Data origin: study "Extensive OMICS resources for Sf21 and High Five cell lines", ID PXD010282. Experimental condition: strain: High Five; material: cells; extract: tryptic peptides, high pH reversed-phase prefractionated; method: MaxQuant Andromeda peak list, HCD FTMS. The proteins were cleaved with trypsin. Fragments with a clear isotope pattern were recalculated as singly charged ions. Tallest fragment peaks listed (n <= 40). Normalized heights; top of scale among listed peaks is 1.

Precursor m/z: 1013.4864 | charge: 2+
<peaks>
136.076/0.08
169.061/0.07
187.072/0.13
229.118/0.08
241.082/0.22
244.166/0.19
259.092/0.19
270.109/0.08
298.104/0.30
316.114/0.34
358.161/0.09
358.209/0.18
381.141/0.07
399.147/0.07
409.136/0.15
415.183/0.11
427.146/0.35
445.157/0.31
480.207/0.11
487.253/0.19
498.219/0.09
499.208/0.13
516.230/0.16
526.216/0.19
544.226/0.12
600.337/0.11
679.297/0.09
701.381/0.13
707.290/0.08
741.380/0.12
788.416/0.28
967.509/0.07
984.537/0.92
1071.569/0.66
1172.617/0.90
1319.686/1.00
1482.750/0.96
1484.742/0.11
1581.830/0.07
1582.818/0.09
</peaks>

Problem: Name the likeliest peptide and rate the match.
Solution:
1. EGEEVYFTSPVSTIENPK [99%]

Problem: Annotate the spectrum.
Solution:
y2	244.17
y3	358.21
y4	487.25
y5	600.34
y6	701.38
y7	788.42
y9	984.54
y10	1071.57
y11	1172.62
y12	1319.69
y13	1482.75
y14	1581.83
b2	187.07
b3	316.11
b4	445.16
b5	544.23
b6	707.29
y9-NH3	967.51
b2-H2O	169.06
b3-H2O	298.10
b4-H2O	427.15
b5-H2O	526.22
a5	516.23
a6	679.30
int. EV	229.12
int. EE-H2O	241.08
int. EE	259.09
int. EEV	358.16
int. GEEV	415.18
immonium Y	136.08

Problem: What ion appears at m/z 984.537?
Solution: m/z 984.537 is assigned as y9, that is, the last 9 residues (PVSTIENPK), charge 1+.

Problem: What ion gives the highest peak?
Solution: Peak m/z 1319.686 -> y12: the last 12 residues (FTSPVSTIENPK), charge 1+.

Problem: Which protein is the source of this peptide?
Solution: Dynein heavy chain, cytoplasmic (LOC118274050, A0A9R0EEP0, Spodoptera frugiperda), residues 1672 to 1689; the same sequence is also encoded elsewhere (other genes: 2).